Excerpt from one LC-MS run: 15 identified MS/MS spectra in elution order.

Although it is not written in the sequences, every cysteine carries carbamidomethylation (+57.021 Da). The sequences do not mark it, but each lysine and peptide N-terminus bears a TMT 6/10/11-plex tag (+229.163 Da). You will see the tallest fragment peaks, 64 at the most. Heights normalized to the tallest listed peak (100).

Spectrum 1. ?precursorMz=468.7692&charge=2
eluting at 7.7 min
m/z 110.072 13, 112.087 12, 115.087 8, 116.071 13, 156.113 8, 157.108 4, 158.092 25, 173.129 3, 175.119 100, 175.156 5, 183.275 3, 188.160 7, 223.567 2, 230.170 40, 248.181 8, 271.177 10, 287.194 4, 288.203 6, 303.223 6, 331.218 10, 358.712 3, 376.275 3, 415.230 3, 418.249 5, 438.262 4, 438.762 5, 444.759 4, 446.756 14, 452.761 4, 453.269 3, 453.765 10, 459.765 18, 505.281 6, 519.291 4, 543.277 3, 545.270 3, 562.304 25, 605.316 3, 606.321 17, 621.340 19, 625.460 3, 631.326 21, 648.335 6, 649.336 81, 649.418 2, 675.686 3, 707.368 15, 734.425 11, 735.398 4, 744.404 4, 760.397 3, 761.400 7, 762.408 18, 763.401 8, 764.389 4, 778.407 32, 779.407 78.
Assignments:
  175.119 y1
  288.203 y2
  519.291 y5
  606.321 y6
  331.218 b1
  418.249 b2
  505.281 b3
  562.304 b4
  649.336 b5
  157.108 y1-H2O
  158.092 y1-NH3
  271.177 y2-NH3
  415.230 y4-NH3
  631.326 b5-H2O
  744.404 b6-H2O
  303.223 a1
  621.340 a5
  459.765 prec-H2O^2
  112.087 immonium R-NH3
  230.170 intact tag
Interpretation: TSSGSIR
Confidence in the match: confident
Also possible: none

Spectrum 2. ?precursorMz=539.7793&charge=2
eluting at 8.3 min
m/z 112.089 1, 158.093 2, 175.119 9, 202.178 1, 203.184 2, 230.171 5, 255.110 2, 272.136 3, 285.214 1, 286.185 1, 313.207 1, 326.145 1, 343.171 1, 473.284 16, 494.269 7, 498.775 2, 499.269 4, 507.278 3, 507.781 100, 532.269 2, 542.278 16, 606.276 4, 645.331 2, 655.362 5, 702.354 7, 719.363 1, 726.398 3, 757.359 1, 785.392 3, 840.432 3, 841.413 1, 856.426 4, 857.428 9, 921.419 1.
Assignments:
  175.119 y1
  473.284 y4
  645.331 y6
  702.354 y7
  606.276 b4
  719.363 b5
  158.093 y1-NH3
  272.136 y2-NH3
  343.171 y3-NH3
  542.278 b4-CH4SO
  655.362 b5-CH4SO
  726.398 b6-CH4SO
  507.781 prec-CH4SO^2
  230.171 intact tag
Interpretation: M[Oxidation]GGDIANR
Confidence in the match: confident
Also possible: none

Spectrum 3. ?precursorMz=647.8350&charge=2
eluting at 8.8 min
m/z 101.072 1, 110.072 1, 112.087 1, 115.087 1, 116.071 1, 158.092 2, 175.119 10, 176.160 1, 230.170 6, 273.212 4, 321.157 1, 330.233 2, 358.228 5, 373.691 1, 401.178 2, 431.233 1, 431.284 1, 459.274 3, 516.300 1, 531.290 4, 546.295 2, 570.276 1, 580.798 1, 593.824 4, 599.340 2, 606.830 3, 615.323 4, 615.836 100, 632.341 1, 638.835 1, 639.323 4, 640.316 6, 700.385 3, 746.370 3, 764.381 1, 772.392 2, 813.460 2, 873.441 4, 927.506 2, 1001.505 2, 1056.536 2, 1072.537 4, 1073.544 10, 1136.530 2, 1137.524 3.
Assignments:
  175.119 y1
  531.290 y4
  632.341 y5
  358.228 b1
  459.274 b2
  516.300 b3
  764.381 b5
  158.092 y1-NH3
  401.178 y3-NH3
  772.392 y7-CH4SO
  873.441 y8-CH4SO
  599.340 b4-CH4SO
  700.385 b5-CH4SO
  746.370 b5-H2O
  927.506 b7-CH4SO
  330.233 a1
  431.284 a2
  615.836 prec-CH4SO^2
  638.835 prec-H2O^2
  639.323 prec-NH3^2
  101.072 immonium Q
  112.087 immonium R-NH3
  230.170 intact tag
Interpretation: QTGM[Oxidation]TLNER
Confidence in the match: confident
Also possible: none

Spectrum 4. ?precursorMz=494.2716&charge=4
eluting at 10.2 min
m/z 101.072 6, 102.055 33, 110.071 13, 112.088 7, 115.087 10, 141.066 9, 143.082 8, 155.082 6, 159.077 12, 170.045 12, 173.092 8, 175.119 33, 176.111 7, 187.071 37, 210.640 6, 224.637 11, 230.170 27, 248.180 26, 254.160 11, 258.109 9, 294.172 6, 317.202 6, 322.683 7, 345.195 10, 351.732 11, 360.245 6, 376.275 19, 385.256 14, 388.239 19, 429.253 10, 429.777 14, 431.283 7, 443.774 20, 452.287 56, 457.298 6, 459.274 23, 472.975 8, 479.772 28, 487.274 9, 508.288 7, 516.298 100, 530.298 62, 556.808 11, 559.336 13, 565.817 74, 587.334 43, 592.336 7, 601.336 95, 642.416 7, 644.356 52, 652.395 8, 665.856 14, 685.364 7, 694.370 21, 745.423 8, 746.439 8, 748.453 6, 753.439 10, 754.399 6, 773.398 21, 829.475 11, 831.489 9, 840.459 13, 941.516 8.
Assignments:
  175.119 y1
  385.256 y3
  429.253 y7^2
  479.772 y8^2
  530.298 y9^2
  565.817 y10^2
  601.336 y11^2
  665.856 y12^2
  694.370 y13^2
  317.202 b1
  388.239 b2
  459.274 b3
  516.298 b4
  587.334 b5
  644.356 b6
  773.398 b7
  652.395 y5-NH3
  753.439 y6-NH3
  941.516 y8-NH3
  556.808 y10-H2O^2
  592.336 y11-H2O^2
  685.364 y13-H2O^2
  360.245 a2
  431.283 a3
  559.336 a5
  115.087 AA-CO internal
  143.082 AA internal
  155.082 AT-H2O internal
  159.077 GE-CO internal
  173.092 AT internal
  187.071 GE internal
  254.160 RP internal
  258.109 AGE internal
  101.072 immonium Q
  102.055 immonium E
  112.088 immonium R-NH3
  230.170 intact tag
Interpretation: SAAGAGEAATTSTQRPLR
Confidence in the match: confident
Also possible: none

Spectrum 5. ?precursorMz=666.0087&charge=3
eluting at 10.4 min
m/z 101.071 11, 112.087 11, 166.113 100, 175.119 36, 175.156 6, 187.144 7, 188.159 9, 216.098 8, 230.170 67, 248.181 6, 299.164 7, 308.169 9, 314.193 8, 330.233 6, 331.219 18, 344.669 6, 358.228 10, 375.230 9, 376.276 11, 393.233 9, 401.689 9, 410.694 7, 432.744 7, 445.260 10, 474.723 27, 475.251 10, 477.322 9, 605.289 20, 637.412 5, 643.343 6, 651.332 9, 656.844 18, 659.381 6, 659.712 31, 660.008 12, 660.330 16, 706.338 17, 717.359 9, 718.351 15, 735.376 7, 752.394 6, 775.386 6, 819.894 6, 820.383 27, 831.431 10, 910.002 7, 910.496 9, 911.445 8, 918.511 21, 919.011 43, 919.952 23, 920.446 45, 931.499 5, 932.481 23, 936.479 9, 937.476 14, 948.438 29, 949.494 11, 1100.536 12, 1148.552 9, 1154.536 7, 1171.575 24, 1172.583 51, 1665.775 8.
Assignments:
  175.119 y1
  331.219 y2
  166.113 y2^2
  735.376 y6
  475.251 y8^2
  819.894 y14^2
  358.228 b1
  445.260 b2
  605.289 b3
  706.338 b4
  820.383 b5
  948.438 b6
  1148.552 b8
  1665.775 b13
  911.445 b14^2
  314.193 y2-NH3
  717.359 y6-H2O
  718.351 y6-NH3
  831.431 y7-NH3
  931.499 y8-H2O
  932.481 y8-NH3
  330.233 a1
  920.446 a6
  660.008 prec-H2O^3
  660.330 prec-NH3^3
  216.098 TN internal
  101.071 immonium Q
  112.087 immonium R-NH3
  230.170 intact tag
Interpretation: QSCTNQVTISTTDRR
Confidence in the match: confident
Also possible: none

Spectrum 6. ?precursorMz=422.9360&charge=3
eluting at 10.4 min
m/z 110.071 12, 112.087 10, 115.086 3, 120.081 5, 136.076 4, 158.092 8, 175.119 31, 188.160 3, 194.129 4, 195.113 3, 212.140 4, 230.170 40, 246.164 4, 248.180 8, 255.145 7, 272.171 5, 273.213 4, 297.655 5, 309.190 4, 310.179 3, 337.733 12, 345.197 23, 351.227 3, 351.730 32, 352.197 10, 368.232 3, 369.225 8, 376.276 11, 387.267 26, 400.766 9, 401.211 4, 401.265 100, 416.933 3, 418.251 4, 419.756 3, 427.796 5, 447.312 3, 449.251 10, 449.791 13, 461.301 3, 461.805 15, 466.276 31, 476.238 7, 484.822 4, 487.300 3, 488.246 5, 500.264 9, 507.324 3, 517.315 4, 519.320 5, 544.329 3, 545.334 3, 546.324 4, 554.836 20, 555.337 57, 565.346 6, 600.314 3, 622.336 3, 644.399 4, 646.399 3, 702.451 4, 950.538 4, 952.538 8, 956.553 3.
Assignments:
  175.119 y1
  272.171 y2
  369.225 y3
  466.276 y4
  565.346 y5
  461.805 y6^2
  345.197 b1
  702.451 b2
  351.730 b2^2
  401.265 b3^2
  449.791 b4^2
  158.092 y1-NH3
  255.145 y2-NH3
  352.197 y3-NH3
  449.251 y4-NH3
  416.933 prec-H2O^3
  195.113 PP internal
  112.087 immonium R-NH3
  230.170 intact tag
Interpretation: DKVPPPR
Confidence in the match: confident
Also possible: none

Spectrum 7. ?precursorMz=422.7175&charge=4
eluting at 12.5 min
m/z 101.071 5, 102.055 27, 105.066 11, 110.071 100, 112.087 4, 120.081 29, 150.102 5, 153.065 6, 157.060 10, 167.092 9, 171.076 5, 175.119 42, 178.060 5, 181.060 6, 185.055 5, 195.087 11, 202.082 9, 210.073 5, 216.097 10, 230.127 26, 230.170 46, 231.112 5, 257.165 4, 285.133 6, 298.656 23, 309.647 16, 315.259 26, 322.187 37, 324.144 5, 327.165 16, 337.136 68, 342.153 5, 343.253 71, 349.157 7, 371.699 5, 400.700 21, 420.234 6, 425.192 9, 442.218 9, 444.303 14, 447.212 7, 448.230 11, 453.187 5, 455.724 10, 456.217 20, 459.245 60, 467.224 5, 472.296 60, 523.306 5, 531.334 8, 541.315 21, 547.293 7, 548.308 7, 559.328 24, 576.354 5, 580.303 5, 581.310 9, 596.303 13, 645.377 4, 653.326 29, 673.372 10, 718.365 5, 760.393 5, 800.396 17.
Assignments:
  175.119 y1
  322.187 y2
  459.245 y3
  230.127 y3^2
  596.303 y4
  298.656 y4^2
  653.326 y5
  327.165 y5^2
  800.396 y6
  400.700 y6^2
  343.253 b1
  472.296 b2
  559.328 b3
  673.372 b4
  442.218 y3-NH3
  456.217 y7-NH3^2
  541.315 b3-H2O
  315.259 a1
  444.303 a2
  531.334 a3
  645.377 a4
  167.092 GH-CO internal
  195.087 GH internal
  202.082 SN internal
  216.097 SQ internal
  285.133 HF internal
  342.153 FGH internal
  101.071 immonium Q
  102.055 immonium E
  110.071 immonium H
  112.087 immonium R-NH3
  120.081 immonium F
  230.170 intact tag
Interpretation: LESNSQFGHHFR
Confidence in the match: confident
Also possible: none

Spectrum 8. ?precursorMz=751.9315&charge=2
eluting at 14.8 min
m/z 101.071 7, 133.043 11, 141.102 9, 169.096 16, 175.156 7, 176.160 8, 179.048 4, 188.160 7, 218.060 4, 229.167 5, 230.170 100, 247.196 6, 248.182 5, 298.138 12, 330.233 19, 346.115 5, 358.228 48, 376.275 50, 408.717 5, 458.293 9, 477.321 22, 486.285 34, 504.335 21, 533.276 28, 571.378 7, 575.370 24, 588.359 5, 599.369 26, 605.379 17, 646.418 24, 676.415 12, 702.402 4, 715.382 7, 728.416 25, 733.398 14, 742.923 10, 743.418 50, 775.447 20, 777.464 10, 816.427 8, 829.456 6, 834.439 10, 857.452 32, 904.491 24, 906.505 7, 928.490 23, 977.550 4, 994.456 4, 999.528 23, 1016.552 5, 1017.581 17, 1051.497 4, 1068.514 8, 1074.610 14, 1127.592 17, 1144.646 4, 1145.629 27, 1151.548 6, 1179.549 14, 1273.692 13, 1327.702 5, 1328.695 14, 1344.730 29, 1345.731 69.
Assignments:
  376.275 y1
  504.335 y2
  575.370 y3
  646.418 y4
  775.447 y5
  904.491 y6
  1017.581 y7
  1145.629 y8
  358.228 b1
  486.285 b2
  599.369 b3
  728.416 b4
  857.452 b5
  928.490 b6
  999.528 b7
  1127.592 b8
  330.233 a1
  458.293 a2
  571.378 a3
  829.456 a5
  742.923 prec-H2O^2
  743.418 prec-NH3^2
  101.071 immonium Q
  230.170 intact tag
Interpretation: QQLEEAAQK
Confidence in the match: confident
Also possible: none
Looks chimeric with: STDLSTCGQPAETAQTK (3+), giving y2 477.321, b3 533.276, y3 605.379, y4 676.415, y5 777.464, b6 834.439, y6 906.505, y7 977.550, b8 1051.497, b9 1179.549

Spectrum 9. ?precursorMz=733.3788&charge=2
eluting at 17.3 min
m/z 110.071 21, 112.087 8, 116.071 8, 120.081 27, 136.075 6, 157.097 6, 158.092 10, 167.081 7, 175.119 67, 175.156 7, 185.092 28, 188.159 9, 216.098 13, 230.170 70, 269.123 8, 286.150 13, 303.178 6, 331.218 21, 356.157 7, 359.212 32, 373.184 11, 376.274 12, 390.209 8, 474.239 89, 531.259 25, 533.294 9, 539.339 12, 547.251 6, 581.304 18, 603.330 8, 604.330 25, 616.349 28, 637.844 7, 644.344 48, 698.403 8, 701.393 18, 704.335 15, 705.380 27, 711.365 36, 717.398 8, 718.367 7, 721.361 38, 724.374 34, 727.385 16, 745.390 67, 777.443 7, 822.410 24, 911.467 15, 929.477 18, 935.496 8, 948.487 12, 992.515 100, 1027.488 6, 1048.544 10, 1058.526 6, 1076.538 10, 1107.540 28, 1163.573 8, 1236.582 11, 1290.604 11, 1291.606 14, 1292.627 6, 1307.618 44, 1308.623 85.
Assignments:
  175.119 y1
  303.178 y2
  390.209 y3
  721.361 y6
  822.410 y7
  935.496 y8
  992.515 y9
  1107.540 y10
  359.212 b1
  474.239 b2
  531.259 b3
  644.344 b4
  745.390 b5
  929.477 b7
  1076.538 b8
  1163.573 b9
  158.092 y1-NH3
  286.150 y2-NH3
  373.184 y3-NH3
  704.335 y6-NH3
  727.385 b5-H2O
  911.467 b7-H2O
  1058.526 b8-H2O
  331.218 a1
  616.349 a4
  717.398 a5
  1048.544 a8
  724.374 prec-H2O^2
  157.097 PS-CO internal
  167.081 PS-H2O internal
  185.092 PS internal
  216.098 SQ internal
  547.251 PSFSQ internal
  112.087 immonium R-NH3
  120.081 immonium F
  230.170 intact tag
Interpretation: EDGITPSFSQR
Confidence in the match: confident
Also possible: none

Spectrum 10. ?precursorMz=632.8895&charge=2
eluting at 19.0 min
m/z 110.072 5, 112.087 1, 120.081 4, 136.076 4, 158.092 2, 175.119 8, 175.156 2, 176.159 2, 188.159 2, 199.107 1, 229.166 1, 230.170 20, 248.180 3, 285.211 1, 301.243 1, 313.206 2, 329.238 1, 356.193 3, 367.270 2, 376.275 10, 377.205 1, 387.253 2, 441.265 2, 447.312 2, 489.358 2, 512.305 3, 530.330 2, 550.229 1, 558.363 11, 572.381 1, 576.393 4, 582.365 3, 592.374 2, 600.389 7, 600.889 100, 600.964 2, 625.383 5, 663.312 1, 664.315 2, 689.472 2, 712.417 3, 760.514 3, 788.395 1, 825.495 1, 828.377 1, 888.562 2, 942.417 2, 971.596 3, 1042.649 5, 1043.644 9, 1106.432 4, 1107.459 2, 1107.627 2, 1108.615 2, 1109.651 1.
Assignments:
  376.275 y1
  489.358 y2
  576.393 y3
  689.472 y4
  760.514 y5
  888.562 y6
  377.205 b1
  441.265 b2-CH4SO
  512.305 b3-CH4SO
  625.383 b4-CH4SO
  712.417 b5-CH4SO
  825.495 b6-CH4SO
  600.889 prec-CH4SO^2
  230.170 intact tag
Interpretation: M[Oxidation]QALSLK
Confidence in the match: fairly confident
Also possible: none

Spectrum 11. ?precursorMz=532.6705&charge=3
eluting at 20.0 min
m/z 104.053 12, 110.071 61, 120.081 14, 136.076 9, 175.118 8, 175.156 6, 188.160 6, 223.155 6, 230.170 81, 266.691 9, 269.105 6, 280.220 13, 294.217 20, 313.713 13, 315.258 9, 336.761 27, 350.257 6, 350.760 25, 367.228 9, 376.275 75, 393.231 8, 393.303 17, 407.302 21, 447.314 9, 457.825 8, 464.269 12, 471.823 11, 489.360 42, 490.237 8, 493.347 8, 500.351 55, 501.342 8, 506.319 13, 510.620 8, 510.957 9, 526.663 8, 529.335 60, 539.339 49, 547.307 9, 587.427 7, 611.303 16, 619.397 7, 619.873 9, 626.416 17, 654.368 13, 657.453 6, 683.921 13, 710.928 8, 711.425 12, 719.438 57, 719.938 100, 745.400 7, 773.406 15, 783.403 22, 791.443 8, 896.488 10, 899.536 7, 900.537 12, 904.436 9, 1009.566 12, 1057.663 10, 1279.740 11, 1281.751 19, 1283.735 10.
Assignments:
  376.275 y1
  539.339 y2
  654.368 y3
  783.403 y4
  896.488 y5
  1009.566 y6
  587.427 b1
  294.217 b1^2
  350.760 b2^2
  407.302 b3^2
  471.823 b4^2
  1057.663 b5
  529.335 b5^2
  526.663 prec-H2O^3
  136.076 immonium Y
  230.170 intact tag
Interpretation: KLLEDYK
Confidence in the match: confident
Also possible: none

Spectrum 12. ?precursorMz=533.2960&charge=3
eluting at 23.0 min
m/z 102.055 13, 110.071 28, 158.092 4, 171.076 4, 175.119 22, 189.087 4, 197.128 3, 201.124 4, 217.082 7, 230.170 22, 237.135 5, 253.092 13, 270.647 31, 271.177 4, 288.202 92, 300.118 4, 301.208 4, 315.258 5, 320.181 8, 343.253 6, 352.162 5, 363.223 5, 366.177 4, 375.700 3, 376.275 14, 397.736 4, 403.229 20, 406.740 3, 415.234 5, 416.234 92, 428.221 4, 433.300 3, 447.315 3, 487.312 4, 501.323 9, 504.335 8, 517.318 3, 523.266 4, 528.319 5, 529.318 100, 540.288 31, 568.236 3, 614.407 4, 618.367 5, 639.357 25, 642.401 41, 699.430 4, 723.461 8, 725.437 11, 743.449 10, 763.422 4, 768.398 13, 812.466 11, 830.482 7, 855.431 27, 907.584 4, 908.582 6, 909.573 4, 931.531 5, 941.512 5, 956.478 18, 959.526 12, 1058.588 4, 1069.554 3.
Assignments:
  175.119 y1
  288.202 y2
  403.229 y3
  540.288 y4
  270.647 y4^2
  639.357 y5
  320.181 y5^2
  768.398 y6
  855.431 y7
  428.221 y7^2
  956.478 y8
  1069.554 y9
  301.208 b1
  416.234 b2
  529.318 b3
  642.401 b4
  743.449 b5
  830.482 b6
  959.526 b7
  1058.588 b8
  158.092 y1-NH3
  271.177 y2-NH3
  523.266 y4-NH3
  375.700 y6-H2O^2
  725.437 b5-H2O
  812.466 b6-H2O
  941.512 b7-H2O
  501.323 a3
  614.407 a4
  931.531 a7
  171.076 TS-H2O internal
  189.087 TS internal
  217.082 SE internal
  237.135 VH internal
  253.092 HD internal
  352.162 VHD internal
  366.177 EVH internal
  102.055 immonium E
  110.071 immonium H
  230.170 intact tag
Interpretation: ADILTSEVHDLR
Confidence in the match: confident
Also possible: none

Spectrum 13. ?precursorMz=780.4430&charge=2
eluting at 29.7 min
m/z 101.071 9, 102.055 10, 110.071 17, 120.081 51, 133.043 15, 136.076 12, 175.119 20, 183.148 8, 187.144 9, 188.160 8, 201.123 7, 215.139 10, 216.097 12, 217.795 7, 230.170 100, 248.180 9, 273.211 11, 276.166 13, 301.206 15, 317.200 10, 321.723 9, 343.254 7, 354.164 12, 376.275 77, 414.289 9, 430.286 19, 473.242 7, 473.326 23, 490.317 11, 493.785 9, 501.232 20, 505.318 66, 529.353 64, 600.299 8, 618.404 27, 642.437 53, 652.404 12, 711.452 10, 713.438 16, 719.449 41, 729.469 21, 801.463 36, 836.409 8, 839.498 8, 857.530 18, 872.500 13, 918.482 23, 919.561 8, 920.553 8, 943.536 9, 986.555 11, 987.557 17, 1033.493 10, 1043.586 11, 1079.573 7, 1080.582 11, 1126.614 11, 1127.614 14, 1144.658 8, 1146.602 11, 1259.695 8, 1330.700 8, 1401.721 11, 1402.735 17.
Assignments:
  175.119 y1
  918.482 y8
  1033.493 y9
  1146.602 y10
  1259.695 y11
  301.206 b1
  414.289 b2
  713.438 b5
  273.211 a1
  101.071 immonium Q
  133.043 immonium C(cam)
  230.170 intact tag
Interpretation: ALLDALQGCTLR
Confidence in the match: fairly confident
Also possible: none

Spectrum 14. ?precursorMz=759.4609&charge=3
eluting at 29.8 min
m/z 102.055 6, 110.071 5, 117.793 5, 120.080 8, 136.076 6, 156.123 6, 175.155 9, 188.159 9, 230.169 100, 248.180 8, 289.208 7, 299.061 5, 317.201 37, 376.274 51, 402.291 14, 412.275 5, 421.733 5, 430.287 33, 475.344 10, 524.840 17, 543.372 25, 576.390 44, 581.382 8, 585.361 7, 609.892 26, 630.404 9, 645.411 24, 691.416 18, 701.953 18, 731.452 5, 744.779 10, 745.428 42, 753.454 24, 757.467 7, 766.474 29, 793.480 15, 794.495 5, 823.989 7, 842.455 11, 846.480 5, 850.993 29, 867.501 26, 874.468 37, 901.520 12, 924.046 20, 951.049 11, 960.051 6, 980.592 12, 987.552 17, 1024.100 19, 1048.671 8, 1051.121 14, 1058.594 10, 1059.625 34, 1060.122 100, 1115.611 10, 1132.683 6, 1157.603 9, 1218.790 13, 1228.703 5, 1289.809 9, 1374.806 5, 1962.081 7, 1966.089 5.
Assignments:
  376.274 y1
  475.344 y2
  576.390 y3
  691.416 y4
  1048.671 y5
  524.840 y5^2
  581.382 y6^2
  1218.790 y7
  609.892 y7^2
  1289.809 y8
  645.411 y8^2
  701.953 y9^2
  766.474 y10^2
  823.989 y11^2
  867.501 y12^2
  924.046 y13^2
  980.592 y14^2
  317.201 b1
  430.287 b2
  543.372 b3
  630.404 b4
  745.428 b5
  874.468 b6
  987.552 b7
  1058.594 b8
  1115.611 b9
  1228.703 b10
  793.480 b11^2
  850.993 b12^2
  901.520 b13^2
  951.049 b14^2
  757.467 y10-H2O^2
  412.275 b2-H2O
  289.208 a1
  402.291 a2
  846.480 a6
  753.454 prec-H2O^3
  102.055 immonium E
  230.169 intact tag
Interpretation: SILSDEIAGLKDTVK
Confidence in the match: confident
Also possible: none

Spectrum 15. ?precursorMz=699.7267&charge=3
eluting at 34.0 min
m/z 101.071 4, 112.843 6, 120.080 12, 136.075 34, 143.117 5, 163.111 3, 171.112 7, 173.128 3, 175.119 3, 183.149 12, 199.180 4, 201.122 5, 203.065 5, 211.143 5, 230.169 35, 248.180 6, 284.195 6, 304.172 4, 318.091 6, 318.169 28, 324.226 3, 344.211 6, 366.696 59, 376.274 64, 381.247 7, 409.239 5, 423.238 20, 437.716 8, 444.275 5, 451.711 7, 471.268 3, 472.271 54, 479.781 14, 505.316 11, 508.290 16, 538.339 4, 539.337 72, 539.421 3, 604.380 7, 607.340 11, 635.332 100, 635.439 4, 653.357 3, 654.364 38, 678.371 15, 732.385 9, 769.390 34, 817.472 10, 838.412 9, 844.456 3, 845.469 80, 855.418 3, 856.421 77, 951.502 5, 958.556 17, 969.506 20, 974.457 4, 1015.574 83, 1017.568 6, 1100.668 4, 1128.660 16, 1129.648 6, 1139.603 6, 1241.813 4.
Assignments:
  376.274 y1
  539.337 y2
  654.364 y3
  769.390 y4
  856.421 y5
  969.506 y6
  1139.603 y8
  344.211 b1
  472.271 b2
  635.332 b3
  732.385 b4
  845.469 b5
  958.556 b6
  1015.574 b7
  1128.660 b8
  838.412 y5-H2O
  951.502 y6-H2O
  444.275 a2
  607.340 a3
  817.472 a5
  1100.668 a8
  143.117 LG-CO internal
  171.112 LG internal
  173.128 LS-CO internal
  183.149 PI-CO internal
  201.122 LS internal
  203.065 SD internal
  211.143 PI internal
  284.195 ILG internal
  318.091 SDD internal
  324.226 PIL internal
  381.247 PILG internal
  101.071 immonium Q
  136.075 immonium Y
  230.169 intact tag
Interpretation: NQYPILGLLSDDYK
Confidence in the match: confident
Also possible: none

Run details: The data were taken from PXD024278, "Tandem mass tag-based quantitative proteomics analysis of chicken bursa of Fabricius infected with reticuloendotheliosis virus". The sample was obtained from Gallus gallus. The study examines how reticuloendotheliosis virus infection changes the proteome of the chicken bursa of Fabricius over time. Uninfected control chickens were compared with chickens 7, 14, 21 and 28 days after intraperitoneal infection, three chickens per group, using TMT labelling with all groups pooled in each multiplexed set. Sample details: strain: specific-pathogen-free chicken; material: bursa of Fabricius; fraction: 5. Digested with trypsin. Fragmentation was carried out by HCD, with Q Exactive Plus as the instrument.